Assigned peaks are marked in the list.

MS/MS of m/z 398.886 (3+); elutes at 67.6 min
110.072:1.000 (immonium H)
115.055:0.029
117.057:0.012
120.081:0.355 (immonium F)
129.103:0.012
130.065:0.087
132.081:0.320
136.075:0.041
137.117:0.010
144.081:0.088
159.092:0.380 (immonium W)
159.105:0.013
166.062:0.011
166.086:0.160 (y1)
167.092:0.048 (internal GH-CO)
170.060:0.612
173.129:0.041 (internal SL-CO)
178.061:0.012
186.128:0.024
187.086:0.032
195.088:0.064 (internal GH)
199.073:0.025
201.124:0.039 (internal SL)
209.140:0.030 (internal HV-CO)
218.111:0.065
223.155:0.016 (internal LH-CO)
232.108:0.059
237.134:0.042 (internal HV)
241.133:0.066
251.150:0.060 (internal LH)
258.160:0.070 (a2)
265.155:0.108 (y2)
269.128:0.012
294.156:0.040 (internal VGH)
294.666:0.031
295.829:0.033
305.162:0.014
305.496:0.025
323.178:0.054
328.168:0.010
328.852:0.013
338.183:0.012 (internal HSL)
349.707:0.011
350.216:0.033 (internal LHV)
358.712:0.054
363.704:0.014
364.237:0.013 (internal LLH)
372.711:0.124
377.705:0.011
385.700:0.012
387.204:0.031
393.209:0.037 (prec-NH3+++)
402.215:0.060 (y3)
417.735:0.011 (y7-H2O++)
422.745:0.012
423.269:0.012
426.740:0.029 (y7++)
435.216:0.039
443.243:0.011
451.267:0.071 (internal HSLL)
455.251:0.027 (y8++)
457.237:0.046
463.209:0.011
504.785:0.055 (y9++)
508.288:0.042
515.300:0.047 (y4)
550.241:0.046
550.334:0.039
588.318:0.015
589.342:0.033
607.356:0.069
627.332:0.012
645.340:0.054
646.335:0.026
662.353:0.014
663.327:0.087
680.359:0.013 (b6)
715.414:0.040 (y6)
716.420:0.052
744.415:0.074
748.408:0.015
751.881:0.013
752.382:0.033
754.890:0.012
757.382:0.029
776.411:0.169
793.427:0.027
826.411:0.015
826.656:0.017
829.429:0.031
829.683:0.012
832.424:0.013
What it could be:
1. WVGHSLLHVF [99%]
Mods: none
Molecular formula: C59H83N15O12
Matched intensity: 49%
Source protein: Pseudouridylate synthase RPUSD2 (RPUSD2, Q8IZ73)
Neutral mass: 1193.636 Da

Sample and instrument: Sample organism: Homo sapiens. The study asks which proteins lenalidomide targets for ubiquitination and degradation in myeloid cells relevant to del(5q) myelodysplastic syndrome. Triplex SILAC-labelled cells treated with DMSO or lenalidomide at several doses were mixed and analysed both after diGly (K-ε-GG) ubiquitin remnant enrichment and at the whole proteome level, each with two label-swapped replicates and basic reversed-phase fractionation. Experimental condition: extract: whole proteome; method: triplex SILAC (light/medium/heavy), basic reversed-phase fractionation, Q Exactive; silac mix: light DMSO, medium lenalidomide 1 uM, heavy lenalidomide 10 uM; fraction: 05. MS2 fragmentation method: HCD.